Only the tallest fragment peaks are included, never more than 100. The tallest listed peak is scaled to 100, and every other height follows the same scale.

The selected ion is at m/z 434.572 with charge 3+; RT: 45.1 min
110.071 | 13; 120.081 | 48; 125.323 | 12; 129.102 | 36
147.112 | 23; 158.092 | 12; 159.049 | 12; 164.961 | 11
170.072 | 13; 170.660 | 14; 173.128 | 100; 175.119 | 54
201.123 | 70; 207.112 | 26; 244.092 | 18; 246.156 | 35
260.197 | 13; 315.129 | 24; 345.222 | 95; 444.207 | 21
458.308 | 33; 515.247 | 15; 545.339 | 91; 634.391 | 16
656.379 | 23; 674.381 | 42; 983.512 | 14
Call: TVQDALESLVAR (confidence 0.99)
Mods: none | Formula: C55H96N16O20 | Matched intensity: 72% | Protein's organism: Homo sapiens | Observed mass: 1300.694 Da | Stretches of unproven order: T1-V2, Q3-D4
Annotation:
| m/z | ion |
|---|---|
| 158.09 | y1-17 |
| 173.13 | a2 |
| 175.12 | y1 |
| 201.12 | b2 |
| 244.09 | internal QD |
| 246.16 | y2 |
| 315.13 | internal QDA |
| 345.22 | y3 |
| 444.21 | b4 |
| 458.31 | y4 |
| 515.25 | b5 |
| 545.34 | y5 |
| 656.38 | y6-18 |
| 674.38 | y6 |

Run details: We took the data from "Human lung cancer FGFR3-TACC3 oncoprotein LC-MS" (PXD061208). Taxon: Homo sapiens. Conditions of this sample: strain: A549; material: cell lysate immunoprecipitate; genotype: FGFR3 overexpression; extract: anti-FLAG immunoprecipitation. Protease used: trypsin. Acquired on Orbitrap Exploris 480 with HCD.